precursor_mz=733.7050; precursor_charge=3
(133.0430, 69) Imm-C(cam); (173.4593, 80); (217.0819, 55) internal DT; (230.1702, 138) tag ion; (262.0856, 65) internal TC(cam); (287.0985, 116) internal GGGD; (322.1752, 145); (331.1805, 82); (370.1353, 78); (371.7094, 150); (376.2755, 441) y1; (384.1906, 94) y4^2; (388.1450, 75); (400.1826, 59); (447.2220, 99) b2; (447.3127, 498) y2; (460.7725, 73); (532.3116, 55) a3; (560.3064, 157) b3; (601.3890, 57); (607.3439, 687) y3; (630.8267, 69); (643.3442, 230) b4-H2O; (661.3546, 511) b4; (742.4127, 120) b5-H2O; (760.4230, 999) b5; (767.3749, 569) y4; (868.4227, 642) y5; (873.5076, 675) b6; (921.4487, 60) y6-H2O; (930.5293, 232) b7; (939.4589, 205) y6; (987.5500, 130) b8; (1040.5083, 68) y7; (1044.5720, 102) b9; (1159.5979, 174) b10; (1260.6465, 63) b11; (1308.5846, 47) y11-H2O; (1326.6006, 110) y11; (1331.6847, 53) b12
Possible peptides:
  (tmt)-GC(cam)ITVIGGGDTATC(cam)C(cam)AK(tmt) (0.99)
PTMs: a TMT 6/10/11-plex tag on the N-terminus, carbamidomethylation on C2, carbamidomethylation on C14, carbamidomethylation on C15 and a TMT 6/10/11-plex tag on K17; Molecular formula: C84[13C]8H157N23[15N]2O30S3; Theoretical neutral mass: 2198.0899 Da; Bond coverage: 15 of 16; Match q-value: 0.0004; Protein match: Phosphoglycerate kinase 2 (PGK2, P07205); Location: 366-382; Species: Homo sapiens; Measured neutral mass: 2198.093 Da; Residues whose order the peaks leave open: G1-C2

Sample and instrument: Derived from Homo sapiens. Experimental condition: material: sperm from semen; clinical group: normal. Enzyme used for proteolysis: trypsin. Spectra were acquired by HCD fragmentation; the instrument was Orbitrap Fusion.